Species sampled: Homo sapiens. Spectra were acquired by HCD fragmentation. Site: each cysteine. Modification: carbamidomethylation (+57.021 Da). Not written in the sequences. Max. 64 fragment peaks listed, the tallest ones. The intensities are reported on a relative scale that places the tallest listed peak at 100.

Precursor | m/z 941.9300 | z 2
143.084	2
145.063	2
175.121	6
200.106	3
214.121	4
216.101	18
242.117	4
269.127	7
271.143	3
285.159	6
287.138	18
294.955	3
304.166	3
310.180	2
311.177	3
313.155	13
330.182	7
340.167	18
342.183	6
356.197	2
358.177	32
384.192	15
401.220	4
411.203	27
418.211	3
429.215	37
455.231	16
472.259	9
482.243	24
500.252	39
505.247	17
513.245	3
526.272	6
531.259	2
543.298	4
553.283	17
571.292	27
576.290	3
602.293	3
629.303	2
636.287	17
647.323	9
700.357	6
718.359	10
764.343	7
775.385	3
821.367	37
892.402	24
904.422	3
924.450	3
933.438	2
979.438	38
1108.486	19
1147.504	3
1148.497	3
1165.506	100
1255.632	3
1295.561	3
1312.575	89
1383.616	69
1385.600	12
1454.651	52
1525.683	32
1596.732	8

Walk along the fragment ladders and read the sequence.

From precursor m/z 941.9300 and charge 2+, the neutral mass comes to 1881.845 Da.

y ladder (C-terminus first), start = water + proton (19.018):
y1 175.121: +156.103 = R
y2 304.166: +129.045 = E
y3 418.211: +114.045 = N
y4 505.247: +87.036 = S
y5 636.287: +131.040 = M
y6 764.343: +128.056 = Q
y7 821.367: +57.024 = G
y8 892.402: +71.035 = A
y9 979.438: +87.036 = S
y10 1108.486: +129.048 = E
y11 1165.506: +57.020 = G
y12 1312.575: +147.069 = F
y13 1383.616: +71.041 = A
y14 1454.651: +71.035 = A
y15 1525.683: +71.032 = A
y16 1596.732: +71.049 = A
Taking the last y ion from MH+ leaves 286.12 = an unread stretch

Take a proton (1.007) as the start and read the b series from the N-terminus:
b2 145.063: +144.056 = possibly G + S (order not shown)
b3 216.101: +71.038 = A
b4 287.138: +71.037 = A
b5 358.177: +71.039 = A
b6 429.215: +71.038 = A
b7 500.252: +71.037 = A
b8 571.292: +71.040 = A
b9 718.359: +147.067 = F
b10 775.385: +57.026 = G
b11 904.422: +129.037 = E

What the steps support is [144.056]AAAAAAFGESAGQMSNER; they leave the rest open.

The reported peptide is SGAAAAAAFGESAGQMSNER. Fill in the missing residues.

144.056: SG, 144.053 by calculation
Its calculated mass is 1881.828 Da, and the precursor gives 1881.845.

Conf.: very high, 99%
Fragment annotation: int(AA) = 143.084, b2 = 145.063, y1 = 175.121, int(GAA) = 200.106, int(AAA) = 214.121, b3 = 216.101, b4-H2O = 269.127, int(GAAA) = 271.143, int(AAAA) = 285.159, b4 = 287.138, y2 = 304.166, a5 = 330.182, b5-H2O = 340.167, b5 = 358.177, a6 = 401.220, b6-H2O = 411.203, y3 = 418.211, b6 = 429.215, a7 = 472.259, b7-H2O = 482.243, b7 = 500.252, y4 = 505.247, a8 = 543.298, b8-H2O = 553.283, b8 = 571.292, y5 = 636.287, b9-H2O = 700.357, b9 = 718.359, y6 = 764.343, b10 = 775.385, y7 = 821.367, y8 = 892.402, b11 = 904.422, y9 = 979.438, y10 = 1108.486, y11-H2O = 1147.504, y11 = 1165.506, y12-NH3 = 1295.561, y12 = 1312.575, y13 = 1383.616, y14 = 1454.651, y15 = 1525.683, y16 = 1596.732